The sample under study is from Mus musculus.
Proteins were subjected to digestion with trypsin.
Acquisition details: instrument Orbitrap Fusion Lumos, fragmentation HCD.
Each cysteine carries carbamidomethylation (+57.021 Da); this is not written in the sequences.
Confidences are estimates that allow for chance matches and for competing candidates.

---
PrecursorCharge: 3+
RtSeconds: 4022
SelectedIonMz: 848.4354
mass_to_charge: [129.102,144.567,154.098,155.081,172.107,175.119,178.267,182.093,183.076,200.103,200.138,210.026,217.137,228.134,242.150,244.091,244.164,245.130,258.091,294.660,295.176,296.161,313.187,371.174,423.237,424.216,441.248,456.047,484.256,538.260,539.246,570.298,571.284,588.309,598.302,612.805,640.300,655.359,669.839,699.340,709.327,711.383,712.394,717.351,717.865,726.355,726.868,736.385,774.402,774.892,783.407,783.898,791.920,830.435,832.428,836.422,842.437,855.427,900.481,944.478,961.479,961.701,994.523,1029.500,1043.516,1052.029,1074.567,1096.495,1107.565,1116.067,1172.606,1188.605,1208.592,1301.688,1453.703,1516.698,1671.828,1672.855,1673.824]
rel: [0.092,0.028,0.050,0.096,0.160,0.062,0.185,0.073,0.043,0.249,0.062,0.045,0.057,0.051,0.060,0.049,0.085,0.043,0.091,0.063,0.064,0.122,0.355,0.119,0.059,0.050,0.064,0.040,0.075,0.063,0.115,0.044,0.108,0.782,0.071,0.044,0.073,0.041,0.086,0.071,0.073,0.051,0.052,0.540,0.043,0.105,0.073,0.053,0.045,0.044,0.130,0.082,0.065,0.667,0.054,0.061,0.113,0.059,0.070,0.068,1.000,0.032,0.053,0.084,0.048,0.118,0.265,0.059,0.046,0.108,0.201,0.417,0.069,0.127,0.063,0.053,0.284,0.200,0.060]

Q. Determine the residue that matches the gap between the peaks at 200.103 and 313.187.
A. Gap 113.084: leucine or isoleucine (L/I), residue mass 113.084.

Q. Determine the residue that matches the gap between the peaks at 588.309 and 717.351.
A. The match is glutamate (E): gap 129.042, residue mass 129.043.

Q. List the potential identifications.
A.
#1 QALQDTSKPCLLNIMIEPQSTR	secure

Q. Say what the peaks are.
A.
172.107	a2
175.119	y1
182.093	b2-H2O
183.076	b2-NH3
200.103	b2
200.138	int(LN-CO)
217.137	int(IM-CO)
228.134	int(LN)
242.150	int(LQ)
244.091	int(QD)
245.130	int(IM)
258.091	int(PC)
294.660	y5++
295.176	b3-H2O
296.161	b3-NH3
313.187	b3
371.174	int(PCL)
423.237	b4-H2O
424.216	b4-NH3
441.248	b4
484.256	int(PCLL)
538.260	b5-H2O
539.246	b5-NH3
570.298	y5-H2O
571.284	y5-NH3
588.309	y5
598.302	int(PCLLN)
612.805	b11-H2O++
640.300	b6-NH3
669.839	b12-NH3++
699.340	y6-H2O
711.383	int(PCLLNI)
717.351	y6
726.868	b13-NH3++
783.407	b14-NH3++
791.920	b14++
830.435	y7
836.422	y14++
842.437	precursor-H2O+++
855.427	b8-NH3
900.481	y15++
961.479	y8
994.523	y17++
1043.516	y18-NH3++
1052.029	y18++
1074.567	y9
1107.565	y19-NH3++
1116.067	y19++
1172.606	y20++
1188.605	y10
1301.688	y11

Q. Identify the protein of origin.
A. 2-hydroxyacyl-CoA lyase 1 (Hacl1, Q9QXE0), residues 547 to 568.